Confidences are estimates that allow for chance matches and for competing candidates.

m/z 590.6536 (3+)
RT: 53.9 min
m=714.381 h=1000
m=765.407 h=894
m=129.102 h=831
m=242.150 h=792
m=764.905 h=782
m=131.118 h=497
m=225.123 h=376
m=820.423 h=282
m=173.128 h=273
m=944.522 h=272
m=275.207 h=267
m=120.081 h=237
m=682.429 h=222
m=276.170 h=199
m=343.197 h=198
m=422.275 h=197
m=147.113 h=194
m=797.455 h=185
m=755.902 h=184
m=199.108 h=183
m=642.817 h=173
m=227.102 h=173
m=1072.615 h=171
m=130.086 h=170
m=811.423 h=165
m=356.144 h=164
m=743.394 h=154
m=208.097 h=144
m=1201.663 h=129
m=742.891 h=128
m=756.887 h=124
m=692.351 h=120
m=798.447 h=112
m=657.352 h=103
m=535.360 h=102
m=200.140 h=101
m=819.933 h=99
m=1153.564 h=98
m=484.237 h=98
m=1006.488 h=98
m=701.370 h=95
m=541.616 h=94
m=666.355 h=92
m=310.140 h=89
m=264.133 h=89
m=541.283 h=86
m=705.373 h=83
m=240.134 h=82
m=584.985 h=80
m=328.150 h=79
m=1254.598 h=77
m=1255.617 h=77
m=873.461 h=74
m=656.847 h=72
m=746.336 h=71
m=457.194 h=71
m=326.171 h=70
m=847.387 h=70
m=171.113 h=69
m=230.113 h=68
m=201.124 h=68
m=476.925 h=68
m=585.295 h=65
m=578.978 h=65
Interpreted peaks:
y1 147.113
y2 275.207
y3 422.275
y4 535.360
y5 682.429
y6 797.455
y7 944.522
y8 1072.615
y9 1201.663
y11++ 714.381
y12++ 764.905
b2 242.150
b3 343.197
y1-H2O 129.102
y1-NH3 130.086
y10-H2O++ 656.847
y11-H2O++ 705.373
y12-H2O++ 755.902
y13-H2O++ 819.933
y13-NH3++ 820.423
b2-NH3 225.123
b3-NH3 326.171
internal TP-CO 171.113
internal TP 199.108
internal PE 227.102
internal QT 230.113
internal KF 276.170
internal TPE-H2O 310.140
internal TPE 328.150
internal PEE 356.144
internal TPEE 457.194
internal PEEK 484.237
internal PEEKFD 746.336
immonium F 120.081
y10-H2O++ 13C 657.352
y12++ 13C 765.407
Proposed peptides:
1) LQTPEEKFDFLFKK: 0.99
Theoretical neutral mass: 1768.9400 Da
Mass error: -0.6 ppm
Taxon: Homo sapiens

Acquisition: Sample from Homo sapiens. Enzyme used for proteolysis: trypsin. Fragmentation = HCD.